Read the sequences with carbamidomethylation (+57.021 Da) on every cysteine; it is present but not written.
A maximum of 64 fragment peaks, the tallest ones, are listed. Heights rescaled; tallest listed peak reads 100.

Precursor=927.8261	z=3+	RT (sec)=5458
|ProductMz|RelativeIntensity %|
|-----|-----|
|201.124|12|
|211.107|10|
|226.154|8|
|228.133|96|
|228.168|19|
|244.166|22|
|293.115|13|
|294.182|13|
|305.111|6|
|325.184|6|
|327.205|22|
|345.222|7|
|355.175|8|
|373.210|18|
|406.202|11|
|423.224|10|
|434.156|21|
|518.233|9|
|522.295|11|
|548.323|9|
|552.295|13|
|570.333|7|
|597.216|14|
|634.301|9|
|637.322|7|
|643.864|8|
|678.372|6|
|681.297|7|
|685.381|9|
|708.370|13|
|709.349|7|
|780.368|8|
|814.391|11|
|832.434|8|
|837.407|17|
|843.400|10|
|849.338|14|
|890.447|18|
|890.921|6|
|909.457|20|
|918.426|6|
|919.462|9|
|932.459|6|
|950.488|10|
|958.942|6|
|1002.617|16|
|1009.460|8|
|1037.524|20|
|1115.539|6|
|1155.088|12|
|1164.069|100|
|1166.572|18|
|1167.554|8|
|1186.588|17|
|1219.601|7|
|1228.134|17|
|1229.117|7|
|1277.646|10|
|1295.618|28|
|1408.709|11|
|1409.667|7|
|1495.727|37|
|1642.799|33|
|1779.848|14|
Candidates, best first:
1) INVKPLVTHHFSIEESLEAYEVAR	0.99
PTMs: none
Precursor error: +2.4 ppm
Bond coverage: 17 of 23
Residues whose order the peaks leave open: I1-N2, L6-T8, Y20-E21, V22-R24
Peak annotations: 345.222 (y3), 637.322 (y5), 708.370 (y6), 837.407 (y7), 950.488 (y8), 1037.524 (y9), 1166.572 (y10), 1295.618 (y11), 1408.709 (y12), 1495.727 (y13), 1642.799 (y14), 1779.848 (y15), 890.447 (y15^2), 958.942 (y16^2), 1115.539 (y19^2), 1164.069 (y20^2), 1228.134 (y21^2), 1277.646 (y22^2), 228.133 (b2), 327.205 (b3), 1002.617 (b9), 570.333 (b10^2), 643.864 (b11^2), 1155.088 (y20-H2O^2), 1219.601 (y21-NH3^2), 211.107 (b2-NH3), 678.372 (b12-H2O^2), 201.124 (internal VT), 226.154 (internal KP), 228.168 (internal VK), 685.381 (internal PLVTHH)

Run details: The sample material stems from Bombyx mori. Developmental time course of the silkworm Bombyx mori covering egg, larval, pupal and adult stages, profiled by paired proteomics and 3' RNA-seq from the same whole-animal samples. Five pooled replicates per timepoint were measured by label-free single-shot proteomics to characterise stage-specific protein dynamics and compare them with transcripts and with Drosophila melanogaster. Sample details: material: whole animal; time: pupa, day 3 post-pupation; stage: pupa. The protein sample was treated with trypsin for digestion. Peptides were fragmented with HCD and the spectra were recorded on Orbitrap Exploris 480.